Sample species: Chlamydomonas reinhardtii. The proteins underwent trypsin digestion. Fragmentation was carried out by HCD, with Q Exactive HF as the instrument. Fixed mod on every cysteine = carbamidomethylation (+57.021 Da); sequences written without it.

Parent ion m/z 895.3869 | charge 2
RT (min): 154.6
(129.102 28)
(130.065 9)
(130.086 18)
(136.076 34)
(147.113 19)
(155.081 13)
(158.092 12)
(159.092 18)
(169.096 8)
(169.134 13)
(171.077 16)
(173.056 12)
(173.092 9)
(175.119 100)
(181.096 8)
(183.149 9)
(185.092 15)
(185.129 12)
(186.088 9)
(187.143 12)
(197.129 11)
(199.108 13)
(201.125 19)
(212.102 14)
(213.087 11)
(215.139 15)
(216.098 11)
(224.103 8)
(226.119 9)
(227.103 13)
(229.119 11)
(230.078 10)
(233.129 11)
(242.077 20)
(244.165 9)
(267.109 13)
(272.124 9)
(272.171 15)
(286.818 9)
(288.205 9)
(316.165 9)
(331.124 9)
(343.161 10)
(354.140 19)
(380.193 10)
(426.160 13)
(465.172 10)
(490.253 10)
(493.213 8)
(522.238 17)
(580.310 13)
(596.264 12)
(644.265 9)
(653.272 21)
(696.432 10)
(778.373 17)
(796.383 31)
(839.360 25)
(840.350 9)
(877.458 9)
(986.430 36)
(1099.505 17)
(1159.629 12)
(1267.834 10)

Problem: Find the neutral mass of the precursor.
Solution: Subtract 1.00728 from the m/z and multiply the result by 2: 1788.759 Da.

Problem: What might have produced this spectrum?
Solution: DGSTTNDLFWMTMDR (confident, 99%)

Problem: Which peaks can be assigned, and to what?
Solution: y1 175.119 | y4 522.238 | y5 653.272 | y6 839.360 | y7 986.430 | y8 1099.505 | b2 173.056 | y1-17 158.092 | b3-18 242.077 | int. TND 331.124 | int. NDL 343.161 | W immonium 159.092

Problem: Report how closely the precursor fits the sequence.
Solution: Calculated m/z 895.3796 implies an error of +8.1 ppm.

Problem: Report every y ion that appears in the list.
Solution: y1, y4, y5, y6, y7 and y8.